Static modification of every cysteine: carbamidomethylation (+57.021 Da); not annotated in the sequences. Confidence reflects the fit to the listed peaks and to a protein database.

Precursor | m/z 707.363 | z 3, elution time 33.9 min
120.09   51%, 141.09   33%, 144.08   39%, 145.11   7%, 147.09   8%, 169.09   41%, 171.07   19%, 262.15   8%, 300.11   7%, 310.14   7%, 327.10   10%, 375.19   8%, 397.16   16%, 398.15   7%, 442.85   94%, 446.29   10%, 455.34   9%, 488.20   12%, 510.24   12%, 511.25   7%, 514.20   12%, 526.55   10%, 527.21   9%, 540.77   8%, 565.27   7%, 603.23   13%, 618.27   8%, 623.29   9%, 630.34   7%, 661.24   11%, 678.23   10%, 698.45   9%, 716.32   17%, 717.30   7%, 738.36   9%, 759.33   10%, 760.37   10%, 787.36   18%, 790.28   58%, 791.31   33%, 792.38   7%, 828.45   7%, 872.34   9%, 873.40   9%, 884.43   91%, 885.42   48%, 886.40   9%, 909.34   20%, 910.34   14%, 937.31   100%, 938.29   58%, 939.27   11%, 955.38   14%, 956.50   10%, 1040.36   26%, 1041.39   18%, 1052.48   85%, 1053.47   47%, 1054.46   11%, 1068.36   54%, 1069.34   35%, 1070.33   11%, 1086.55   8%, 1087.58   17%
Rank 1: LREDFEFMPAPALDLLDK
Confidence: near certain, 99%
PTMs: none | Molecular formula: C97H150N22O29S | Calculated monoisotopic mass: 2119.0660 Da | Share of listed intensity explained: 69%
Fragment annotation: 937.31 (b7), 442.85 (y8^2+), 884.43 (y8), 1052.48 (y10), 938.29 (b7 iso1), 790.28 (b6), 1068.36 (b8), 120.09 (immonium F), 885.42 (y8 iso1), 1053.47 (y10 iso1), 1069.34 (b8 iso1), 791.31 (b6 iso1), 1040.36 (a8), 909.34 (a7), 787.36 (y7), 716.32 (y6), 955.38 (y9), 603.23 (y5), 488.20 (y4), 514.20 (b4), 661.24 (b5), 956.50 (y9 iso1), 759.33 (b13^2+), 873.40 (b15^2+), 527.21 (y10^2+), 147.09 (y1), 262.15 (y2), 375.19 (y3), 717.30 (y6 iso1)

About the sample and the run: Species listed for the study: Drosophila melanogaster and Homo sapiens. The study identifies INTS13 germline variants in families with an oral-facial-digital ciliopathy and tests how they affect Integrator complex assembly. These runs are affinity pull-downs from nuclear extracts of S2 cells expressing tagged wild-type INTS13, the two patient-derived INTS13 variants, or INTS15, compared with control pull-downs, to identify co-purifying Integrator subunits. Proteolytic enzyme: trypsin. Instrument: Orbitrap Fusion. The fragment scans are low resolution (about ±0.5 m/z).